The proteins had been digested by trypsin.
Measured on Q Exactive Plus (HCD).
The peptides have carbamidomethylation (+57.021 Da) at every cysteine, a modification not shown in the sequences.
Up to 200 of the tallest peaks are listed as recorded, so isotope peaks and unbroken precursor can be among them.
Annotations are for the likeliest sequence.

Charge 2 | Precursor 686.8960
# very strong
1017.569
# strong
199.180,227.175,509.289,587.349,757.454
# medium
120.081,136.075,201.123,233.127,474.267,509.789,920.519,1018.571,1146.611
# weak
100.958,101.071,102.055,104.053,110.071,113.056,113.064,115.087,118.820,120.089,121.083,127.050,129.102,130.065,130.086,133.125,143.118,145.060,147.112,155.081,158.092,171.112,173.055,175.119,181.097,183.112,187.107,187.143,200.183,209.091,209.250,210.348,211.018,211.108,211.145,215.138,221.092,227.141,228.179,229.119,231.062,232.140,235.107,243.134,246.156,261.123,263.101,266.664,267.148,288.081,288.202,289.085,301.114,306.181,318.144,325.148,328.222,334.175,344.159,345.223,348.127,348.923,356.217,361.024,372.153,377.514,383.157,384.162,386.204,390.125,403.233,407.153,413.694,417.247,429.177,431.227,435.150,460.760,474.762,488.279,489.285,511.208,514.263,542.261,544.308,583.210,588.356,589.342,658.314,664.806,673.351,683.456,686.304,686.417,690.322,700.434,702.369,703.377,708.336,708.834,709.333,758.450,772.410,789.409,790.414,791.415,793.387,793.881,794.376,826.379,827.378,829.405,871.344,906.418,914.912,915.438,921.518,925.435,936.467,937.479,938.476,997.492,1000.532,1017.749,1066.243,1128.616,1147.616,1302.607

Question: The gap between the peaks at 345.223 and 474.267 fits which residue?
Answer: The residue mass of glutamate (E) is 129.043, which matches the gap of 129.044.

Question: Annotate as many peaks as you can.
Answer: 175.119 [y1], 246.156 [y2], 345.223 [y3], 474.267 [y4], 587.349 [y5], 700.434 [y6], 757.454 [y7], 920.519 [y8], 460.760 [y8^2+], 1017.569 [y9], 509.289 [y9^2+], 1146.611 [y10], 227.175 [b2], 356.217 [b3], 673.351 [b6], 158.092 [y1-17], 199.180 [a2], 328.222 [a3], 143.118 [GI-28 internal], 171.112 [GI internal], 201.123 [EV-28 internal], 211.108 [EV-18 internal], 215.138 [LE-28 internal], 221.092 [YG internal], 229.119 [EV internal], 233.127 [PY-28 internal], 243.134 [LE internal], 261.123 [PY internal], 318.144 [PYG internal], 334.175 [YGI internal], 431.227 [PYGI internal], 544.308 [PYGIL internal], 102.055 [imm(E)], 136.075 [imm(Y)], 200.183 [a2 isotope], 228.179 [b2 isotope], 509.789 [y9^2+ isotope], 588.356 [y5 isotope], 921.518 [y8 isotope], 1018.571 [y9 isotope], 1147.616 [y10 isotope]

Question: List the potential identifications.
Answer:
* LLEPYGILEVAR - firm

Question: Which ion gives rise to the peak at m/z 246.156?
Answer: The identity of the m/z 246.156 peak is y2: the last 2 residues (AR), charge 1+.

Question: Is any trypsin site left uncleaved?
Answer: None.

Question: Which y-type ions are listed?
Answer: y1, y2, y3, y4, y5, y6, y7, y8, y9 and y10.